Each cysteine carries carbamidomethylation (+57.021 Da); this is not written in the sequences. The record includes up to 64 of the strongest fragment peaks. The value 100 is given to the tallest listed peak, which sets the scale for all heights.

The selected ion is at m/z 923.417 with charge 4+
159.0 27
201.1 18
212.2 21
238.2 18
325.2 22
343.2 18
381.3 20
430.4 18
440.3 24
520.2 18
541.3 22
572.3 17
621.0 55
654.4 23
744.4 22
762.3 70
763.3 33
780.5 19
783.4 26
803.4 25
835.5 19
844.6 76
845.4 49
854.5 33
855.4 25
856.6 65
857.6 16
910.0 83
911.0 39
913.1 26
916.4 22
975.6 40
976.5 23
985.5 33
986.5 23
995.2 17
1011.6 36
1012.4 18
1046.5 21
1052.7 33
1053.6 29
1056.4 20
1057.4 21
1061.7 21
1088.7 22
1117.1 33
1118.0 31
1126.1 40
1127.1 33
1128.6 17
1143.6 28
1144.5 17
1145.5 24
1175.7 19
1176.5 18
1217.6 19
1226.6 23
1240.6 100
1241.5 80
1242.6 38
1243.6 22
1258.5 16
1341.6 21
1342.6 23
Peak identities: 212.2 -> y2 +GK[Label:13C(6)15N(2)] | 325.2 -> y3 +L | 440.3 -> y4 +D | 541.3 -> y5 +T | 654.4 -> y6 +L | 783.4 -> y7 +E | 854.5 -> y8 +A | 985.5 -> y9 +M | 1056.4 -> y10 +A | 1143.6 -> y11 +S | 1240.6 -> y12 +P | 621.0 -> y12++ | 1341.6 -> y13 +T | 762.3 -> b8 | 430.4 -> b9++ +P | 844.6 -> b17++ | 910.0 -> b18++ +M | 975.6 -> b19++ +M | 1061.7 -> b21++ +AT | 1126.1 -> b22++ +E | 1175.7 -> b23++ +V | 744.4 -> b8-H2O | 572.3 -> y11++ or b12++ | 763.3 -> b8 13C | 986.5 -> y9 13C | 1144.5 -> y11 13C | 1241.5 -> y12 13C
Proposed peptide: K[Label:13C(6)15N(2)]GADHSSAPPADGDDEEMMATEVTPSAMAELTDLGK[Label:13C(6)15N(2)] (confidence 0.99)
Chemical formula: C138[13C]12H240N36[15N]4O61S3 | Theoretical neutral mass: 3689.6354 Da | Matched intensity: 51% | Bond coverage: 19 of 35 | Source protein: Exportin-5 (XPO5, Q9HAV4) | Location: 981-1016 | Organism: Homo sapiens | Measured neutral mass: 3689.639 Da

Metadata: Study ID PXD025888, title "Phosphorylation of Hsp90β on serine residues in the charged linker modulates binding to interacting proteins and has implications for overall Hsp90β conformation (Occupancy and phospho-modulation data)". The biological source of the sample is Homo sapiens. Mass spectrometer used: Orbitrap Fusion. Low-resolution MS/MS; allow 0.5 m/z on fragment masses.